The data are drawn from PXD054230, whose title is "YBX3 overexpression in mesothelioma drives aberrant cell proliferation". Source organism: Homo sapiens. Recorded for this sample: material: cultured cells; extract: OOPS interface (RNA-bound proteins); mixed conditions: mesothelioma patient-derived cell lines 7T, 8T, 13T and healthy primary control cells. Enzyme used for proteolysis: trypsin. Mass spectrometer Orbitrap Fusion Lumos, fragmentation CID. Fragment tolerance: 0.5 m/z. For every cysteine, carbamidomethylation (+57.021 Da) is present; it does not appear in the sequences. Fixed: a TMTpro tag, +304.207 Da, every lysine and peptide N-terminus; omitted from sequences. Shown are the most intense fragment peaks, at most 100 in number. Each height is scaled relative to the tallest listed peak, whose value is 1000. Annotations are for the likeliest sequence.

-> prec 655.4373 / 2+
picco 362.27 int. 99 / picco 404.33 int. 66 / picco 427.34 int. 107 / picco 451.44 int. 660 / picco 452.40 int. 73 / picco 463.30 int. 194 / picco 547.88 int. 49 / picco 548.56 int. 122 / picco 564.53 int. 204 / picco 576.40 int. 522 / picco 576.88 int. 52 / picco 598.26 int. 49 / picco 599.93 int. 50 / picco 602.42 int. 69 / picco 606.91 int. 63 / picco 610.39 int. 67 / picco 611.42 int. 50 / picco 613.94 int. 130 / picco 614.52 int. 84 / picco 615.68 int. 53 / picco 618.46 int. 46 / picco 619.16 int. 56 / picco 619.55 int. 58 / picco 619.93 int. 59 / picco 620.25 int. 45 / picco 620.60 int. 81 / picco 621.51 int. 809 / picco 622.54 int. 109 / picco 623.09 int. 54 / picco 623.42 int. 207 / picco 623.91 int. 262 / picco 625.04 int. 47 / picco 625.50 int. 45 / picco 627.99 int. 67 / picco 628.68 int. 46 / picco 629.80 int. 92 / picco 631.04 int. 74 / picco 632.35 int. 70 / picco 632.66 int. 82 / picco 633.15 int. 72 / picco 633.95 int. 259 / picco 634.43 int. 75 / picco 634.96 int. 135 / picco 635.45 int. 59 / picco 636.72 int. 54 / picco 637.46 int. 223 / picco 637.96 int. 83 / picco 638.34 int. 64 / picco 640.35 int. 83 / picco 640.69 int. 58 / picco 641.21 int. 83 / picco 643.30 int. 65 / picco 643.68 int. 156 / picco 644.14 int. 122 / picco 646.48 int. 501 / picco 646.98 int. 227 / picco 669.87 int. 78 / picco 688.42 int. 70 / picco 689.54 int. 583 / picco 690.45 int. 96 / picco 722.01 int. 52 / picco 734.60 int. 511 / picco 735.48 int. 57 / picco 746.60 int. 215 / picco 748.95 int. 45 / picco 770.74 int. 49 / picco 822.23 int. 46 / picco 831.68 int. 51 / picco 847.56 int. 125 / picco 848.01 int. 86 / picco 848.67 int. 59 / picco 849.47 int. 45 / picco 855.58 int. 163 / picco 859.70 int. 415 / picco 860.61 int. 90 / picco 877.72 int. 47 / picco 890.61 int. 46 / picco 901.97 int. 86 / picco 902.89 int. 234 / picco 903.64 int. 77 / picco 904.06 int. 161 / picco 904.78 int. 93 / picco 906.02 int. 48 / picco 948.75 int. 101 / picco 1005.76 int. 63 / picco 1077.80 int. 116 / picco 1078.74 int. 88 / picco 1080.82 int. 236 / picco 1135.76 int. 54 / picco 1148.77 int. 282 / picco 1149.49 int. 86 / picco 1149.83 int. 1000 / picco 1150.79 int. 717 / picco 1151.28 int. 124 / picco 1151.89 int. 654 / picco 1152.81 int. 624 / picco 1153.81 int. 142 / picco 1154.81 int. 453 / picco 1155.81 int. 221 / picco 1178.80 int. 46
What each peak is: 451.44 [y1 +K], 564.53 [y2 +L], 621.51 [y3 +G], 734.60 [y4 +L], 847.56 [y5 +L], 948.75 [y6 +T], 362.27 [b1 +G], 463.30 [b2 +T], 576.40 [b3 +L], 689.54 [b4 +L], 746.60 [b5 +G], 859.70 [b6 +L], 831.68 [a6], 646.48 [p-H2O++], 452.40 [y1 isotope], 622.54 [y3 isotope], 690.45 [b4 isotope], 735.48 [y4 isotope], 860.61 [b6 isotope]
Proposed peptide: GTLLGLK
Probability correct: 65%
Runners-up: GTIIGIK 30%
The sequence fits with Ile and with Leu.
Precursor neutral mass: 1308.860 Da